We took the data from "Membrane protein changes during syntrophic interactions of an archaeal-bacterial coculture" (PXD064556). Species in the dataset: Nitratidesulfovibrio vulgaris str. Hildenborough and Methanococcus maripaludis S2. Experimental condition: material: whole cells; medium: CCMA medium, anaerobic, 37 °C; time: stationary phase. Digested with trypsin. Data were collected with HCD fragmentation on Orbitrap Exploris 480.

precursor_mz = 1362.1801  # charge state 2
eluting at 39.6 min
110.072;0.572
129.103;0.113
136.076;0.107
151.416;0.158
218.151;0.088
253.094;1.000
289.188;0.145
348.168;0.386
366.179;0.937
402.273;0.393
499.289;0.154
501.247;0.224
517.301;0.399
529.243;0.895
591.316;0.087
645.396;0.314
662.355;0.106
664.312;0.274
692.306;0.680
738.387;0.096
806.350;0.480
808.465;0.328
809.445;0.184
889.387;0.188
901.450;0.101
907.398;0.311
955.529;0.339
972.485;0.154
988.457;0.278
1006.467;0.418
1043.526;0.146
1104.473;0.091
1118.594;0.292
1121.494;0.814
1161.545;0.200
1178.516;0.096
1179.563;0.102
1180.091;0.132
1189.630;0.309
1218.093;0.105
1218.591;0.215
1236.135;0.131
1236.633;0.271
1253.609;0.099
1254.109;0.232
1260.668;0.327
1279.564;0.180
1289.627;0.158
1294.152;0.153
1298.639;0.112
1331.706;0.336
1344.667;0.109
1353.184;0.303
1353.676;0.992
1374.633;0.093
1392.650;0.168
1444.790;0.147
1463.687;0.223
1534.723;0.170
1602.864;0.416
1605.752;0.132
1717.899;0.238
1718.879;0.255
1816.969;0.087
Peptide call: HDIYYNTVDGTLAAAYFYKDLAAK - almost certain
Molecular formula: C127H183N29O38
Precursor mass error: +6.5 ppm
Share of listed intensity explained: 88%
Cleavages seen: 21 of 23
From protein: Adenylate kinase (adk, Q72AR0)
Protein positions: 174-197
Taxon: Nitratidesulfovibrio vulgaris
Order not shown by the fragments: H1-D2, A23-K24
Peak labels: 253.094: b2, 1353.676: prec-NH3(2+), 366.179: b3, 529.243: b4, 1121.494: b9, 692.306: b5, 110.072: Imm-H, 806.350: b6, 1006.467: b8, 1602.864: y15, 517.301: y5, 402.273: y4, 348.168: b3-H2O, 955.529: y8, 1331.706: y12, 808.465: y7, 1260.668: y11, 645.396: y6, 907.398: b7, 1189.630: y10, 1353.184: prec-H2O(2+), 1118.594: y9, 988.457: b8-H2O, 664.312: a5, 1236.633: y22(2+)+i, 1717.899: y16, 1254.109: b22(2+)+i, 501.247: a4, 1463.687: b13, 1218.591: b21(2+)+i, 1161.545: b20(2+), 889.387: b7-H2O, 1279.564: b11, 1534.723: b14, 1392.650: b12, 499.289: y5-H2O, 1444.790: y13, 289.188: y3, 1605.752: b15, 1236.135: y22(2+), 129.103: y1-H2O, 136.076: Imm-Y, 1218.093: b21(2+), 1253.609: b22(2+), 1178.516: b10, 1374.633: b12-H2O, 1104.473: b9-NH3, 218.151: y2, 1816.969: y17